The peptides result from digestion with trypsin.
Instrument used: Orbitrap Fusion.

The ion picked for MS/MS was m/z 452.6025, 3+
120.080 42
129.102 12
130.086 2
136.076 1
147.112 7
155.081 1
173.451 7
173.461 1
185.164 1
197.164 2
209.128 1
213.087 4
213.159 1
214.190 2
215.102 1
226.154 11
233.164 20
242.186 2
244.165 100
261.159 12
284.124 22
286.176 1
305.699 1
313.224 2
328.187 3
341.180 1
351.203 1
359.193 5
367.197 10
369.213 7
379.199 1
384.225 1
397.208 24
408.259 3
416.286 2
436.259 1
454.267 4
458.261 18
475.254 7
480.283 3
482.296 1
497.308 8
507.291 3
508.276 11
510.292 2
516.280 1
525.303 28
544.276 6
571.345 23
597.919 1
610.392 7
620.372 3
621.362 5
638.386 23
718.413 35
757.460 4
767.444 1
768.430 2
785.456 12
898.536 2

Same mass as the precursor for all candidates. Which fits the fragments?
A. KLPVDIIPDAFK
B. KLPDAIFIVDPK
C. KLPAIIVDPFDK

B; KLPDAIFIVDPK.

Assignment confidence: very strong, 99%
Peak annotations: {"imm F": 120.080, "y1-H2O": 129.102, "y1-NH3": 130.086, "y1": 147.112, "int(IV-CO)": 185.164, "int(PD)": 213.087, "int(IV)": 213.159, "a2": 214.190, "int(VD)": 215.102, "y2-H2O": 226.154, "int(IF-CO)": 233.164, "b2": 242.186, "y2": 244.165, "int(IF)": 261.159, "int(PDA)": 284.124, "y5^2+": 286.176, "int(IVD)": 328.187, "y3-H2O": 341.180, "y3": 359.193, "b7-H2O^2+": 384.225, "int(LPDA)": 397.208, "b4-H2O": 436.259, "b4": 454.267, "y4": 458.261, "int(FIVD)": 475.254, "a5": 497.308, "b5-H2O": 507.291, "b5-NH3": 508.276, "b5": 525.303, "int(PDAIF)": 544.276, "y5": 571.345, "a6": 610.392, "b6-H2O": 620.372, "b6-NH3": 621.362, "b6": 638.386, "y6": 718.413, "a7": 757.460, "b7-H2O": 767.444, "b7-NH3": 768.430, "b7": 785.456, "b8": 898.536}